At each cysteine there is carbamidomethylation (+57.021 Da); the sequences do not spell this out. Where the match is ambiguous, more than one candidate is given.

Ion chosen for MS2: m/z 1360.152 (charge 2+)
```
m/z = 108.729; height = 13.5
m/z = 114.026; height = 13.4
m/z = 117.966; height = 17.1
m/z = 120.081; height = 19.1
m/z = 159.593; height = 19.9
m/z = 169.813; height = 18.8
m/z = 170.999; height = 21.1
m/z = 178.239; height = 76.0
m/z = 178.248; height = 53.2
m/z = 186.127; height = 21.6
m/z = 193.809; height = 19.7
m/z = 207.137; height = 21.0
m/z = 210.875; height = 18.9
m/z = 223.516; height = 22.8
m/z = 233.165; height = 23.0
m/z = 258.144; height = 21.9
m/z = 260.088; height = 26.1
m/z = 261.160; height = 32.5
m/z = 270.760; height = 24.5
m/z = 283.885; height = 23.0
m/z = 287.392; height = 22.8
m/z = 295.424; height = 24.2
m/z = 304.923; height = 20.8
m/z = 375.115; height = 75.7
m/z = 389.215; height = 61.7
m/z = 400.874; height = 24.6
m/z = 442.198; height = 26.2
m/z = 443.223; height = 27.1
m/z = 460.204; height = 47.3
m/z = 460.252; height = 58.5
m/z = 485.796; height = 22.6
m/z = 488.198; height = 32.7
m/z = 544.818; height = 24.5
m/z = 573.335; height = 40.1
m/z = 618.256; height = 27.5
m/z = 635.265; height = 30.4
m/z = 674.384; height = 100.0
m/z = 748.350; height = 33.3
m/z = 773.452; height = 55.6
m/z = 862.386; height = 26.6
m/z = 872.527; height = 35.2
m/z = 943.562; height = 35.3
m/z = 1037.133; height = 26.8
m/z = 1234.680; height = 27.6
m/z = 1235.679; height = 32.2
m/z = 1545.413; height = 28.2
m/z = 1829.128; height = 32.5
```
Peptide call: SGDDIFLMDGEGTFYQAVVTLANQK, 0.99
Elemental formula: C120H183N29O41S; Intensity explained: 54%; Bond coverage: 13 of 24; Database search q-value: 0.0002; Observed mass: 2718.289 Da; Residues the ladder does not order: S1-D3, M8-F14, Y15-Q16, N23-K25
Ion assignments: 674.384 [y6]; 375.115 [b4]; 389.215 [y3]; 460.252 [y4]; 773.452 [y7]; 460.204 [a5]; 573.335 [y5]; 943.562 [y9]; 872.527 [y8]; 748.350 [b7]; 488.198 [b5]; 261.160 [IF internal]; 1235.679 [y11 M+1]; 635.265 [b6]; 1234.680 [y11]; 443.223 [y4-NH3]; 260.088 [b3]; 233.165 [IF-CO internal]; 258.144 [y2-NH3]; 120.081 [Imm-F]

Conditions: organism=Prevotella intermedia ATCC 25611 = DSM 20706. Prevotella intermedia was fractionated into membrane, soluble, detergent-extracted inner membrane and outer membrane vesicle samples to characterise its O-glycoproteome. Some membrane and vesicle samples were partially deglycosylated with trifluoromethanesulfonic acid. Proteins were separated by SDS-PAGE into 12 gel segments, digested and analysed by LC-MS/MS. Experimental condition: strain: ATCC 25611. Proteins were proteolysed with trypsin. Recorded with HCD fragmentation (instrument: Orbitrap Fusion Lumos).